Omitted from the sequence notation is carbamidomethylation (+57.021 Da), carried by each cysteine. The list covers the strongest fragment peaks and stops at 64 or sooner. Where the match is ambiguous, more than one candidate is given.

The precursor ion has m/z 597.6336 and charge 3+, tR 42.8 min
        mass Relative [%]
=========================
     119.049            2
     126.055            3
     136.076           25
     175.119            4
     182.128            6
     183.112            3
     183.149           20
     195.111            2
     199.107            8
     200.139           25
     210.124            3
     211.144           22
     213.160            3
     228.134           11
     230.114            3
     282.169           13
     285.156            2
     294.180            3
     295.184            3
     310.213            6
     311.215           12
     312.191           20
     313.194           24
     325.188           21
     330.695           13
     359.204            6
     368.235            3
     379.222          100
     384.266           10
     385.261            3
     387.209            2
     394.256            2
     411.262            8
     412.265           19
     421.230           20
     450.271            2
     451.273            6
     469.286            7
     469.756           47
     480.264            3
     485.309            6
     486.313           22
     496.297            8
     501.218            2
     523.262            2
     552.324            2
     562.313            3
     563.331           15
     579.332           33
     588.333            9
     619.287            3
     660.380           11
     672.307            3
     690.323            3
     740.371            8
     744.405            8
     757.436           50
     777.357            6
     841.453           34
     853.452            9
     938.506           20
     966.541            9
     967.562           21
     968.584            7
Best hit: TQGANFAYPPGSSQPIR (confidence 0.99)
Elemental formula: C79H119N23O25
Calculated mass: 1789.8747 Da
Bonds covered: 8 of 16
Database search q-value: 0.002
Observed mass: 1789.879 Da
Order not shown by the fragments: T1-Q2, G3-F6, G11-Q14, P15-I16
Marked peaks:
469.756 → y9++
841.453 → y8
136.076 → imm(Y)
421.230 → y8++
938.506 → y9
744.405 → y7
175.119 → y1
230.114 → b2
672.307 → b7-H2O
385.261 → y3
690.323 → b7
619.287 → b6

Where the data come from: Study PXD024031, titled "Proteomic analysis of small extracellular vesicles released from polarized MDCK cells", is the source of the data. Biological source: Canis lupus familiaris. The study asks whether polarized epithelial cells release distinct types of small extracellular vesicles from their apical and basolateral sides. Small extracellular vesicles were isolated from the conditioned media of polarized MDCK cells grown on culture inserts and analysed by shotgun proteomics. Recorded for this sample: strain: MDCK; material: small extracellular vesicles (100,000 g pellet) from conditioned medium; medium: culture medium without fetal bovine serum. Digest: trypsin. Acquisition instrument: Q Exactive.